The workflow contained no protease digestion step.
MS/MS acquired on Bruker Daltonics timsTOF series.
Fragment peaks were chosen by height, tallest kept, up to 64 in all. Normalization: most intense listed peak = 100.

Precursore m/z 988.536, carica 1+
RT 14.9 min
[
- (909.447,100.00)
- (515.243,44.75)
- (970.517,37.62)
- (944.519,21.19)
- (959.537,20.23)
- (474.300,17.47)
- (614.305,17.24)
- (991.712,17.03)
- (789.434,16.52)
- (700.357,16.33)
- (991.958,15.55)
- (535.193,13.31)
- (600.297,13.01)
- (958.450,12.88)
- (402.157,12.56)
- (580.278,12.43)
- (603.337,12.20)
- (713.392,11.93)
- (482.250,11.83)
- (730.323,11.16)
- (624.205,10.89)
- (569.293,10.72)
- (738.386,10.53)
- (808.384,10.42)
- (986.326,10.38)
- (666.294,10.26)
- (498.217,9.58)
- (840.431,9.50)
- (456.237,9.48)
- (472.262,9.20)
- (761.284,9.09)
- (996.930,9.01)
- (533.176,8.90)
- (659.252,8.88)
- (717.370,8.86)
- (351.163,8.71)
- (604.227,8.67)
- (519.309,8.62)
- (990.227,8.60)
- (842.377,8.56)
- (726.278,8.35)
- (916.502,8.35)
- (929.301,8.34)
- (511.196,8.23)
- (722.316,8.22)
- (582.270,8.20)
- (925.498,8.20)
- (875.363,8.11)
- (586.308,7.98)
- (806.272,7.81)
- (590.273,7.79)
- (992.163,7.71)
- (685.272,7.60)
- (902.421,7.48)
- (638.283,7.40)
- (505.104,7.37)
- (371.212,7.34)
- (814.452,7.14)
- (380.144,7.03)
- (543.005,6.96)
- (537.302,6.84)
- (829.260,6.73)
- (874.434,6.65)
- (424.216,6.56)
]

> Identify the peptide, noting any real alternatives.
SAINEVVTR 0.99

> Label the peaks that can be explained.
internal INEV 456.237, y4+ 474.300, b5-NH3+ 498.217, b5+ 515.243, y5-NH3+ 586.308, y5+ 603.337, b6+ 614.305, y6-NH3+ 700.357, b7+ 713.392, y6+ 717.370, b8+ 814.452, p-H2O+ 970.517

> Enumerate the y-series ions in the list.
y4, y5 and y6.

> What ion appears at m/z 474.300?
Ion y4+ is the peak at m/z 474.300: the last 4 residues (VVTR), charge 1+.